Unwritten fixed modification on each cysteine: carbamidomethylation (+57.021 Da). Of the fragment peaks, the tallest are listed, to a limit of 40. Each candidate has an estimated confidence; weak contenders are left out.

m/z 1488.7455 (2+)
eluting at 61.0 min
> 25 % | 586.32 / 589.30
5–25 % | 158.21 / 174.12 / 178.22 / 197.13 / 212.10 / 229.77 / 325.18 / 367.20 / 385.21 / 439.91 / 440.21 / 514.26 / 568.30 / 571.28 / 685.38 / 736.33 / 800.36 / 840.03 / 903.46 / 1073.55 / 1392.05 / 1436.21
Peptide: [Delta:H(2)C(2)]-LGTSFGM[Oxidation]PTELETEIAALAVSMVPNIDK, 0.40
Identified fragments: b2 at 197.13 | int. PN at 212.10 | int. PNI at 325.18 | b4-H2O at 367.20 | b4 at 385.21 | int. PNID at 440.21 | b5-H2O at 514.26 | y5-H2O at 568.30 | b6-H2O at 571.28 | y5 at 586.32 | b6 at 589.30 | y6 at 685.38 | b7 at 736.33 | y8 at 903.46 | y10 at 1073.55

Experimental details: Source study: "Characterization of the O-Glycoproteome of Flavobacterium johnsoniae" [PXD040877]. The sample is from Flavobacterium johnsoniae UW101. Sample details: strain: UW101; material: soluble fraction; extract: SDS-PAGE gel bands, trypsin digest. The digesting enzyme was trypsin. For these measurements the instrument was Orbitrap Fusion Lumos.